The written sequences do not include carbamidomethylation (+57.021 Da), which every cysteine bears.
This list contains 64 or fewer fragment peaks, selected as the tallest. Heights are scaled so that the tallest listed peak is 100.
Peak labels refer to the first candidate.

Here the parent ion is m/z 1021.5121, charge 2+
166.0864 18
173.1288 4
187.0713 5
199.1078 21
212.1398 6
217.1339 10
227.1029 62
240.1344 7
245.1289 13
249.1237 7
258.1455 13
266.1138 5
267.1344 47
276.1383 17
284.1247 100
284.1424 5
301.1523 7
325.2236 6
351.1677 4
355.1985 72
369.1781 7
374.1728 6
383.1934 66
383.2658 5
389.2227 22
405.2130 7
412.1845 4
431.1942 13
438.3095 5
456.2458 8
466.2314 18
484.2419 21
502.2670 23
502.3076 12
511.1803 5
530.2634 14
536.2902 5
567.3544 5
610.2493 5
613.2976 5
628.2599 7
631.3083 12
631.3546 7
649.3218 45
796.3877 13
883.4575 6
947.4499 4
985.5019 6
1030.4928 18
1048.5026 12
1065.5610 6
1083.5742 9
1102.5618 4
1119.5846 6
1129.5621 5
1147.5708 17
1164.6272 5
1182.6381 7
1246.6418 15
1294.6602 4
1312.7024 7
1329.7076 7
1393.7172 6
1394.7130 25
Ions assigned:
* 166.09 = y1
* 267.13 = y2
* 649.32 = y6
* 796.39 = y7
* 276.14 = b2
* 389.22 = b3
* 502.31 = b4
* 631.35 = b5
* 947.45 = b8
* 1048.50 = b9
* 1147.57 = b10
* 1246.64 = b11
* 1393.72 = b12
* 249.12 = y2-H2O
* 405.21 = y4-H2O
* 631.31 = y6-H2O
* 212.14 = b2-CH4SO
* 325.22 = b3-CH4SO
* 438.31 = b4-CH4SO
* 567.35 = b5-CH4SO
* 883.46 = b8-CH4SO
* 1030.49 = b9-H2O
* 1083.57 = b10-CH4SO
* 1129.56 = b10-H2O
* 1182.64 = b11-CH4SO
* 1329.71 = b12-CH4SO
* 240.13 = internal-GVT-H2O
* 258.15 = internal-GVT
* 266.11 = internal-PEG-H2O
* 284.12 = internal-PEG
* 374.17 = internal-FPE
* 383.19 = internal-PEGV
* 431.19 = internal-FPEG
* 484.24 = internal-PEGVT
Peptide candidates: {"M[Oxidation]KLIESNDTVVFPEGVTF": "99%"}
Modifications: oxidation on M1
Theoretical neutral mass: 2041.0078 Da
Matched intensity: 60%
Bond coverage: 11 of 17
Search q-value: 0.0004
From protein: Large ribosomal subunit protein uL6 (rpl-9, Q95Y90)
Measured neutral mass: 2041.010 Da

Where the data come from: Material from Caenorhabditis elegans was analysed. Conditions of this sample: strain: syp-4::ha(ie29); gfp::cosa-1(meIs8); genotype: HA-tagged SYP-4, GFP-tagged COSA-1; material: meiotic nuclei from germline; time: young adult (48 hours after L1); medium: peptone-enriched nematode growth medium with E. coli OP50; treatment: bait: anti-HA antibody (SYP-4::HA); extract: anti-HA immunoprecipitation, in-gel digestion. Protein cleavage by chymotrypsin.